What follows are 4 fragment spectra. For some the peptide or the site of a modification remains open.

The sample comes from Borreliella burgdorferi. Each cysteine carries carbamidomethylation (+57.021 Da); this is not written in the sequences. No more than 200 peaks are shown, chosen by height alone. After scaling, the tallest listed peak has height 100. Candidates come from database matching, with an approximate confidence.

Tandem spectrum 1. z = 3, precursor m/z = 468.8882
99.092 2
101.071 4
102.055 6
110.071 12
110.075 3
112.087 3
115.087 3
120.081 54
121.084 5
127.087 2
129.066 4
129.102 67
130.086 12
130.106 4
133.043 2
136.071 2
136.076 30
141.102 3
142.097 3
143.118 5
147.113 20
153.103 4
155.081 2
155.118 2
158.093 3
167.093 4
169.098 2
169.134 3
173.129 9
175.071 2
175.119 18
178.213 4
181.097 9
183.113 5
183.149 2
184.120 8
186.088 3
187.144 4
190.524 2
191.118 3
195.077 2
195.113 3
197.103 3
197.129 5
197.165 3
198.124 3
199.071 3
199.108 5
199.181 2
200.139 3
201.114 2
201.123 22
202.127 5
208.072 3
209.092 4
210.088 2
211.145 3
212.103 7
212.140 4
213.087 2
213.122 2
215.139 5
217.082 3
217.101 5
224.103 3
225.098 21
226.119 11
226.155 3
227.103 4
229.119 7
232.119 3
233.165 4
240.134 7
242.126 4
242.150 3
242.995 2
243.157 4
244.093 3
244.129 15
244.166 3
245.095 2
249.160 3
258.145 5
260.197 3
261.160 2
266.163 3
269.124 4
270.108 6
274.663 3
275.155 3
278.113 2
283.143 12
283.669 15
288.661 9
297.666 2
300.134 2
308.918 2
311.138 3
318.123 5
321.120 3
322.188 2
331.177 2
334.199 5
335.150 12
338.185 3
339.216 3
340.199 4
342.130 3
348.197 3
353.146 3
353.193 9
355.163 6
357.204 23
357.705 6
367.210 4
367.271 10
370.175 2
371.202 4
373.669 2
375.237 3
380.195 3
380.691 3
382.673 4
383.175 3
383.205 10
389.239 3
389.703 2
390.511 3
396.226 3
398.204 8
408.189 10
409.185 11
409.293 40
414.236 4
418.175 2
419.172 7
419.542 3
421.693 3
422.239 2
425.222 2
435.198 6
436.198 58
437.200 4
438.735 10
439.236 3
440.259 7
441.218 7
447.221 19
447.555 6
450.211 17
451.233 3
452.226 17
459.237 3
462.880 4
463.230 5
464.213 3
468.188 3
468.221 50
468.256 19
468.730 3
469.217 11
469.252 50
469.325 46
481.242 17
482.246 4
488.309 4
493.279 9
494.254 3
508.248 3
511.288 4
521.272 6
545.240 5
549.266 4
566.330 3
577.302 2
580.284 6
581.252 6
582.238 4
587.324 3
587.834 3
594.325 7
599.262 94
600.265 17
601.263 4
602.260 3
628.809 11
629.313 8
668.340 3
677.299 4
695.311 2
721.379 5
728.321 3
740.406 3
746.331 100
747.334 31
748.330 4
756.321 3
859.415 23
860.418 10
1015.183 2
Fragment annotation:
m/z 112.087: Imm-R-17
m/z 120.081: Imm-F
m/z 121.084: Imm-F 13C
m/z 133.043: Imm-C(cam)
m/z 136.076: Imm-Y
m/z 158.093: y1-17
m/z 175.119: y1
m/z 181.097: b2-64
m/z 210.088: y3-17^2+
m/z 217.101: a2
m/z 270.108: PGD internal
m/z 300.134: y4^2+
m/z 318.123: y2-17
m/z 335.150: y2
m/z 353.146: b4-64
m/z 373.669: y5^2+
m/z 398.204: PGDK internal
m/z 414.236: GDKI internal
m/z 419.172: y3-17
m/z 419.542: y10^3+
m/z 421.693: y6-17^2+
m/z 436.198: y3
m/z 437.200: y3 13C
m/z 447.221: precursor-64^3+
m/z 447.555: precursor-64^3+ 13C
m/z 462.880: precursor-17^3+
m/z 481.242: b5-64
m/z 482.246: b5-64 13C
m/z 494.254: y7^2+
m/z 511.288: PGDKI internal
m/z 545.240: b5
m/z 580.284: y9^2+
m/z 581.252: y4-18
m/z 582.238: y4-17
m/z 594.325: b6-64
m/z 599.262: y4
m/z 600.265: y4 13C
m/z 601.263: y4 13C2
m/z 602.260: y4 13C3
m/z 628.809: y10^2+
m/z 629.313: y10^2+ 13C
m/z 728.321: y5-18
m/z 746.331: y5
m/z 747.334: y5 13C
m/z 748.330: y5 13C2
m/z 859.415: y6
m/z 860.418: y6 13C
Putative peptide: M(ox)PGDKIFYTCR with an M+1 precursor (confidence 0.99)
Modified residues: oxidation on M1; Formula: C61H94N16O18S2; Backbone bonds with an ion: 9 of 10; Neutral mass: 1403.643 Da (M+1 peak); Order not fixed by the main ion series: G3-D4

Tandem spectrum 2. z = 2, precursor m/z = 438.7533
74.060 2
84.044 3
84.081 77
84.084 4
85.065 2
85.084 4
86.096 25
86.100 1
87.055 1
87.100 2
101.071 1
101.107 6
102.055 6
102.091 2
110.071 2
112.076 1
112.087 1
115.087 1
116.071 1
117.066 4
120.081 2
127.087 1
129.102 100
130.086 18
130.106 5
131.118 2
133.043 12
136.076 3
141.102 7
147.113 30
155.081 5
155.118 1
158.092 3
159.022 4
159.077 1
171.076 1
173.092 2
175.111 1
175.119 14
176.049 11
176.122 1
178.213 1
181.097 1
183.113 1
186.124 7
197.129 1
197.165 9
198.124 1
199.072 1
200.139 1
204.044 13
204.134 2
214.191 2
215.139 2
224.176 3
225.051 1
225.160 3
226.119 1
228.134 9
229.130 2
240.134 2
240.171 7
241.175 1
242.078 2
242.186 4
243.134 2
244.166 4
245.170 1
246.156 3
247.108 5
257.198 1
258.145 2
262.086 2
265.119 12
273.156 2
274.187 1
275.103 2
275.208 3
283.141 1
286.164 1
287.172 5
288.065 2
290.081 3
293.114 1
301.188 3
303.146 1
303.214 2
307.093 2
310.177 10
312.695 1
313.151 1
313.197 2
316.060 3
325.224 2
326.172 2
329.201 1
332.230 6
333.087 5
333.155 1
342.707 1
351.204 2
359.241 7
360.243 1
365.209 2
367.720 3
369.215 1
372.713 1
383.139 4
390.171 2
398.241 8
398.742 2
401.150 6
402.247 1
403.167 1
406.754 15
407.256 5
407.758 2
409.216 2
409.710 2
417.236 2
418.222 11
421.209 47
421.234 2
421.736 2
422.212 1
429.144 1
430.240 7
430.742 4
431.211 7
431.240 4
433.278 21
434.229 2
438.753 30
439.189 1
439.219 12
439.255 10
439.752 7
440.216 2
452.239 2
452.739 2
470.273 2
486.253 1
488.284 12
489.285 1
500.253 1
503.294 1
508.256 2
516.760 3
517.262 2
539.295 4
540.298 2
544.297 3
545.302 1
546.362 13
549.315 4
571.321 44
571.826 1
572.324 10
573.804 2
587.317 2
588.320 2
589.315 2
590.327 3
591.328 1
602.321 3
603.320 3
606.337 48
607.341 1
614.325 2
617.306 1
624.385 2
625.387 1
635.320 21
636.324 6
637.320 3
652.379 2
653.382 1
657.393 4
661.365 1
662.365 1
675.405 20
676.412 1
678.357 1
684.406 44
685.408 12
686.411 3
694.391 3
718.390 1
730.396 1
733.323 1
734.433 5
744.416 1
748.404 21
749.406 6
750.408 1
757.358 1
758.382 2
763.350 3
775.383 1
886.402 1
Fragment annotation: none
Putative peptide: no confident match
Neutral mass: 875.492 Da

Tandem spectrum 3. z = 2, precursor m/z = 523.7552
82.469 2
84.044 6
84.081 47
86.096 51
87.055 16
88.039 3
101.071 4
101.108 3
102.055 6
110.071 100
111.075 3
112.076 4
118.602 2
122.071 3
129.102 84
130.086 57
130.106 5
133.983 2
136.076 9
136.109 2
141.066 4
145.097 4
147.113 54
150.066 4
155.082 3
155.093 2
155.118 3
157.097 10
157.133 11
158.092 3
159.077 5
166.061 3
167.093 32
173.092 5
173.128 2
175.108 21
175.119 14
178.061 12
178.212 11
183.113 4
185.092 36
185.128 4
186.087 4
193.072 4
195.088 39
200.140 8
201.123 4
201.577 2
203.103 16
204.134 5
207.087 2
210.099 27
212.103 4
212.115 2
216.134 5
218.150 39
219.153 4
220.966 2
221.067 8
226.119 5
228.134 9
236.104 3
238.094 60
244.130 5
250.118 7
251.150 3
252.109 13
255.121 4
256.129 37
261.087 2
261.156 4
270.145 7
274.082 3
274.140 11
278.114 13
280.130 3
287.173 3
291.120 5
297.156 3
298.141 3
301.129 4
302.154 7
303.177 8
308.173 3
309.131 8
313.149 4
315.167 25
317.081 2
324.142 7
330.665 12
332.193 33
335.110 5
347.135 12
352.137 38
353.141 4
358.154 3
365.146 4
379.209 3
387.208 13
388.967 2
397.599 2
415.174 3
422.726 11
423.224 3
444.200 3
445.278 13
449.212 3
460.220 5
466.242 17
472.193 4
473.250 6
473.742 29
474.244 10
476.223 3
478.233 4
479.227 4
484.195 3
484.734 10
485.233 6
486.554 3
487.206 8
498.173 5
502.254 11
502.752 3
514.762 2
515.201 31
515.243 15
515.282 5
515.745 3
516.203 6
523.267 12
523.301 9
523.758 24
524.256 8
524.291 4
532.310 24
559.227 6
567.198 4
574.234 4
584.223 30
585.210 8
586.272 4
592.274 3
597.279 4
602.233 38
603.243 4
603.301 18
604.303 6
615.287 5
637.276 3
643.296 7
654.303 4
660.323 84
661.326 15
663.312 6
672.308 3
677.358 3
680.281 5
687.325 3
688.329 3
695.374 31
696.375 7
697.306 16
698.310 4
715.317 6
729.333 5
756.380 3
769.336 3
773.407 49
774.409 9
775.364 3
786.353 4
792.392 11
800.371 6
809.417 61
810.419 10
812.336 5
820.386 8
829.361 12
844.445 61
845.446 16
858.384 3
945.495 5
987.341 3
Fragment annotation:
m/z 84.081: Imm-K-17
m/z 86.096: Imm-L/I
m/z 87.055: Imm-N
m/z 101.108: Imm-K
m/z 110.071: Imm-H
m/z 111.075: Imm-H 13C
m/z 129.102: y1-18
m/z 130.086: y1-17
m/z 130.106: y1-18 13C
m/z 136.076: Imm-Y
m/z 147.113: y1
m/z 200.140: y2-18
m/z 201.123: y2-17
m/z 218.150: y2
m/z 219.153: y2 13C
m/z 315.167: y3-17
m/z 332.193: y3
m/z 358.154: b6^2+
m/z 415.174: b7^2+
m/z 445.278: y4
m/z 478.233: YSIN internal
m/z 515.243: precursor-17^2+
m/z 515.282: y5-17
m/z 515.745: precursor-17^2+ 13C
m/z 523.758: precursor^2+
m/z 524.256: precursor^2+ 13C
m/z 532.310: y5
m/z 574.234: a5
m/z 584.223: b5-18
m/z 602.233: b5
m/z 603.243: b5 13C
m/z 677.358: y6-18
m/z 695.374: y6
m/z 696.375: y6 13C
m/z 697.306: b6-18
m/z 698.310: b6-18 13C
m/z 715.317: b6
m/z 792.392: y7-18
m/z 812.336: b7-17
m/z 829.361: b7
Putative peptide: (ac)-GHN(deam)YSINAK (confidence 0.85)
Modified residues: acetylation on the N-terminus and deamidation on N3; Formula: C45H67N13O16; Error: +12.4 ppm; Backbone bonds with an ion: 6 of 8; Neutral mass: 1045.496 Da; Order not fixed by the main ion series: G1-N3

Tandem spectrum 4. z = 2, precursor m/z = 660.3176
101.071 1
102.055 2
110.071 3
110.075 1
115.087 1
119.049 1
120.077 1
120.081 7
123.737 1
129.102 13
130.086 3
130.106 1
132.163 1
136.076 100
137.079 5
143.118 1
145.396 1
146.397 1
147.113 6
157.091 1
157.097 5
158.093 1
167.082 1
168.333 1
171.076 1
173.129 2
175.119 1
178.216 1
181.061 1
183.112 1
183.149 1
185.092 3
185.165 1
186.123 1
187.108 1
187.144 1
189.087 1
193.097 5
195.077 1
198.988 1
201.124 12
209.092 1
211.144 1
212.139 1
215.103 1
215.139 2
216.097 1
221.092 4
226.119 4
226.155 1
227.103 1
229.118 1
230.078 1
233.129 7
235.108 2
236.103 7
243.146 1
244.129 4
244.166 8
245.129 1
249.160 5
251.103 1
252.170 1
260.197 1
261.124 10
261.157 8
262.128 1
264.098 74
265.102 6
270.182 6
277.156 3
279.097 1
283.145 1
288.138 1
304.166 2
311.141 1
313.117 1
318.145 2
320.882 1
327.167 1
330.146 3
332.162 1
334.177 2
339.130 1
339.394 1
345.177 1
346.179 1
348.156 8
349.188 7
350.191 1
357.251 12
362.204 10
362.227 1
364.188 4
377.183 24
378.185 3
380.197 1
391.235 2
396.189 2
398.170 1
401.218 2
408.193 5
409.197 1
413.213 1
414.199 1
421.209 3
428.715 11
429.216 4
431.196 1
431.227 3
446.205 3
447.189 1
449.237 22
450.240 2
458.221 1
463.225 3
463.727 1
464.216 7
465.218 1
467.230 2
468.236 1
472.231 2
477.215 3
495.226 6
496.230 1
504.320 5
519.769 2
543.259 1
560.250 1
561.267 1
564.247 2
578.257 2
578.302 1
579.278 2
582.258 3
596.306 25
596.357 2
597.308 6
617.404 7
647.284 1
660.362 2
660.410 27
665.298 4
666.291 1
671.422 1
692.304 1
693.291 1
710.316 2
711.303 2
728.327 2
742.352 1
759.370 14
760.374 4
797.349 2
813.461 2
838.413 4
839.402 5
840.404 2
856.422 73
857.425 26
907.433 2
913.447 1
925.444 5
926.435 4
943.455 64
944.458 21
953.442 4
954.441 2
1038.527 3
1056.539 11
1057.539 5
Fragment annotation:
m/z 120.081: Imm-F
m/z 129.102: y1-18
m/z 130.086: y1-17
m/z 130.106: y1-18 13C
m/z 136.076: Imm-Y
m/z 137.079: Imm-Y 13C
m/z 147.113: y1
m/z 157.097: SP-28 internal
m/z 167.082: SP-18 internal
m/z 171.076: ST-18 internal
m/z 173.129: LS-28 internal
m/z 183.112: LS-18 internal
m/z 185.092: SP internal
m/z 189.087: ST internal
m/z 201.124: LS internal
m/z 216.097: TN internal
m/z 233.129: PY-28 internal
m/z 235.108: a2
m/z 243.146: y2-18
m/z 244.129: y2-17
m/z 245.129: y2-17 13C
m/z 249.160: YL-28 internal
m/z 261.124: PY internal
m/z 261.157: y2
m/z 262.128: PY internal 13C
m/z 277.156: YL internal
m/z 283.145: YF-28 internal
m/z 311.141: YF internal
m/z 330.146: SPY-18 internal
m/z 345.177: y3-17
m/z 346.179: YLS-18 internal
m/z 348.156: SPY internal
m/z 362.204: y3
m/z 364.188: YLS internal
m/z 398.170: YFS internal
m/z 408.193: PYF internal
m/z 409.197: PYF internal 13C
m/z 428.715: y7^2+
m/z 429.216: y7^2+ 13C
m/z 431.227: y4-18
m/z 449.237: y4
m/z 450.240: y4 13C
m/z 463.225: b4
m/z 472.231: y8^2+
m/z 495.226: SPYF internal
m/z 496.230: SPYF internal 13C
m/z 519.769: y9-18^2+
m/z 579.278: y5-17
m/z 596.306: y5
m/z 597.308: y5 13C
m/z 710.316: PYFSTN internal
m/z 759.370: y6
m/z 760.374: y6 13C
m/z 838.413: y7-18
m/z 839.402: y7-17
m/z 840.404: y7-17 13C
m/z 856.422: y7
m/z 857.425: y7 13C
m/z 925.444: y8-18
m/z 926.435: y8-17
m/z 943.455: y8
m/z 944.458: y8 13C
m/z 1038.527: y9-18
m/z 1056.539: y9
m/z 1057.539: y9 13C
Putative peptide: (ac)-GYLSPYFSTNK with an M+1 precursor (confidence 0.99)
Modified residues: acetylation on the N-terminus; Formula: C62H87N13O19; Backbone bonds with an ion: 9 of 10; Neutral mass: 1318.621 Da (M+1 peak); Order not fixed by the main ion series: G1-Y2